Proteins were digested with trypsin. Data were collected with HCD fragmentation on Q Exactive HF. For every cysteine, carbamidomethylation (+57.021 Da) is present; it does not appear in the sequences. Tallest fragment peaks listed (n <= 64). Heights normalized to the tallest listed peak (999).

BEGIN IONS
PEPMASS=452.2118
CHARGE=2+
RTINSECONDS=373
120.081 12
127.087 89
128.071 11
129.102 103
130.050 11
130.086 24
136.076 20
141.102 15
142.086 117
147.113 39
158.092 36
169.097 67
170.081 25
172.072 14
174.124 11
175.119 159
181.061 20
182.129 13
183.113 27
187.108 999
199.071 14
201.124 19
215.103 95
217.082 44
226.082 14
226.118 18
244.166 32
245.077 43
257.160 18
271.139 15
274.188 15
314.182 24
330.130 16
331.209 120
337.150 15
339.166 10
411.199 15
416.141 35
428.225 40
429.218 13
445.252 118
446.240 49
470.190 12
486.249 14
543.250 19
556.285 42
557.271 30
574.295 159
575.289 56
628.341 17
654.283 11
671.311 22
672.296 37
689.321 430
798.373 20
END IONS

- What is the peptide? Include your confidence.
  - DVDENGVR: 99%

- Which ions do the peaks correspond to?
  - 187.108: a2+
- 689.321: y6+
- 574.295: y5+
- 175.119: y1+
- 331.209: y3+
- 445.252: y4+
- 215.103: b2+
- 217.082: DE-CO internal
- 245.077: DE internal
- 556.285: y5-H2O+
- 428.225: y4-NH3+
- 672.296: y6-NH3+
- 158.092: y1-NH3+
- 416.141: DENG internal
- 557.271: y5-NH3+
- 314.182: y3-NH3+
- 671.311: y6-H2O+
- 257.160: y2-NH3+
- 330.130: b3+
- 274.188: y2+
- 271.139: NGV internal
- 172.072: NG internal